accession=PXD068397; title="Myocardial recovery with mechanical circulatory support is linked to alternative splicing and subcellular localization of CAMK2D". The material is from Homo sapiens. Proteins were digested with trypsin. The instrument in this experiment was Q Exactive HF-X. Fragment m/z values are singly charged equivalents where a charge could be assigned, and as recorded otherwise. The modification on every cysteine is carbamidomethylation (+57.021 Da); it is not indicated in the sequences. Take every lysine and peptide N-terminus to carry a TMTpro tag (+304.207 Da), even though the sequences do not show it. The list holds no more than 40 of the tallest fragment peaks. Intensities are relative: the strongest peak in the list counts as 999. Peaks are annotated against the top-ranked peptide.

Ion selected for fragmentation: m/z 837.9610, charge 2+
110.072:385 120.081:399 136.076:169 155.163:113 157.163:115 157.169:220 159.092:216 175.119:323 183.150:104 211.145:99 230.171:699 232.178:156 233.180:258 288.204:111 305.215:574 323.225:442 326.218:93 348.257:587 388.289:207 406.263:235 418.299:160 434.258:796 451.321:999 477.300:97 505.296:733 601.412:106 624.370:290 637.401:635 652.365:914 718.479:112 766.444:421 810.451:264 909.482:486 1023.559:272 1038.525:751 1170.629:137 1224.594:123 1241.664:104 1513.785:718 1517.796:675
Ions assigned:
- y1, 451.321
- y2, 637.401
- y3, 766.444
- y5, 1023.559
- y6, 1170.629
- y7, 1241.664
- b1, 434.258
- b2, 505.296
- b3, 652.365
- b5, 909.482
- b6, 1038.525
- b7, 1224.594
- a1, 406.263
- a2, 477.300
- a3, 624.370
- immonium F, 120.081
- immonium W, 159.092
- intact tag, 305.215
Plausible peptides:
1. EAFWAEWK, probability 0.99
Mods: only the fixed ones
Formula: C69[13C]14H117N13[15N]4O19
Error: +0.7 ppm
Intensity explained: 57%
Cleavages seen: 6 of 7
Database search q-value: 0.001
Measured neutral mass: 1673.907 Da
Order taken from the database: W4-A5